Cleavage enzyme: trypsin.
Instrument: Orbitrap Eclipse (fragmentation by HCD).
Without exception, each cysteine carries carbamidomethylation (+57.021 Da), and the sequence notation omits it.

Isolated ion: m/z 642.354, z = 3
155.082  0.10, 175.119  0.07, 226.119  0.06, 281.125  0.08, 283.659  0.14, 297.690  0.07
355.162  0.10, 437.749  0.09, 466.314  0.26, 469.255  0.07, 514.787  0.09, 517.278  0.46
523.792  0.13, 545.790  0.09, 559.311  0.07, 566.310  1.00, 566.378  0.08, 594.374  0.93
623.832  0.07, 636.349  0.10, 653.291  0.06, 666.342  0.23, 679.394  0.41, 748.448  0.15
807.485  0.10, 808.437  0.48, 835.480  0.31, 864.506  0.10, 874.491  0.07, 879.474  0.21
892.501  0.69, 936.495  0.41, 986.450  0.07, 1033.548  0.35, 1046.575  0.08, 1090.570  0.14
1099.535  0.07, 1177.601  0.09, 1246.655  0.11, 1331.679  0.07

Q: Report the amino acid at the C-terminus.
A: Arginine, i.e. R.

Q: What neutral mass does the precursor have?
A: Multiplying (m/z − 1.00728) by 3 gives a neutral mass of 1924.040 Da.

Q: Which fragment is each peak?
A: 155.082: internal-PG | 175.119: y1 | 226.119: internal-QP | 283.659: y4++ | 297.690: b5++ | 355.162: internal-PGAE | 437.749: b9-H2O++ | 466.314: b4 | 469.255: y3 | 514.787: b11-H2O++ | 517.278: y9++ | 523.792: b11++ | 545.790: y10++ | 559.311: b12++ | 566.310: y4 | 566.378: a5 | 594.374: b5 | 623.832: b13++ | 636.349: precursor-H2O+++ | 666.342: y13++ | 679.394: y5 | 748.448: b7 | 807.485: a8 | 808.437: y6 | 835.480: b8 | 864.506: a9 | 874.491: b9-H2O | 879.474: y7 | 892.501: b9 | 936.495: y8 | 1033.548: y9 | 1046.575: b11 | 1090.570: y10 | 1177.601: y11 | 1246.655: b13 | 1331.679: y13

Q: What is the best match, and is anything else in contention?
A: RPLVQPGSGPGAELPFFR
How sure: 99%